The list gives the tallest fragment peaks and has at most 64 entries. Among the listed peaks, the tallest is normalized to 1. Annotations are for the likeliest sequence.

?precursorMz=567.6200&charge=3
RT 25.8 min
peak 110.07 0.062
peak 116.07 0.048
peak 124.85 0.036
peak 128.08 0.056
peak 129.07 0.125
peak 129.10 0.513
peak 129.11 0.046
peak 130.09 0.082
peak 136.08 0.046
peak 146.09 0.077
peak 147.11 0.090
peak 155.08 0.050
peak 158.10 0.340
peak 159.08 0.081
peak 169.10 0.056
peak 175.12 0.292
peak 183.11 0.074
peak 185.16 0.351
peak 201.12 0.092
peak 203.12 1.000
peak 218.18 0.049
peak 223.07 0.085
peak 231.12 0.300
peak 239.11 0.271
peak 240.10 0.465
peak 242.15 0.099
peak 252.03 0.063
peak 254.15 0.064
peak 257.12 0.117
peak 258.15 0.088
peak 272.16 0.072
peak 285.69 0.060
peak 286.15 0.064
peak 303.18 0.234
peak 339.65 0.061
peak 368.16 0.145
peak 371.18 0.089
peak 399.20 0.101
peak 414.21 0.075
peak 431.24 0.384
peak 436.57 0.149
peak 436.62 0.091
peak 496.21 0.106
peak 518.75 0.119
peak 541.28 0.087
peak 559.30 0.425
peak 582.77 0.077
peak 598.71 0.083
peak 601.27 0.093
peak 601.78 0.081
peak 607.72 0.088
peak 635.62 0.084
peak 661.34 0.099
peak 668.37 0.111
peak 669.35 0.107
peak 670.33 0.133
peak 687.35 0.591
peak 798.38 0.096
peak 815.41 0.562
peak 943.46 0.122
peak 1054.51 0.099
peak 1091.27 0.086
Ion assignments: 175.12 = y1 +R, 303.18 = y2 +Q, 431.24 = y3 +Q, 559.30 = y4 +Q, 687.35 = y5 +Q, 815.41 = y6 +Q, 943.46 = y7 +Q, 231.12 = b2 +MV, 286.15 = y2-NH3, 414.21 = y3-NH3, 670.33 = y5-NH3, 798.38 = y6-NH3, 1054.51 = y8-NH3, 371.18 = b4-H2O, 203.12 = a2, 159.08 = int(SA), 242.15 = int(LQ), 254.15 = int(SAL-H2O), 257.12 = int(QQ), 258.15 = int(VSA), 272.16 = int(SAL)
Top candidate: MVSALQQQQQQQQR (90%)
PTMs: none
Elemental formula: C68H117N25O24S
Theoretical neutral mass: 1699.8424 Da
Error: -2.5 ppm
Bonds covered: 8 of 13

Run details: The sample analysed here came from Homo sapiens. Which fragmentation method? HCD.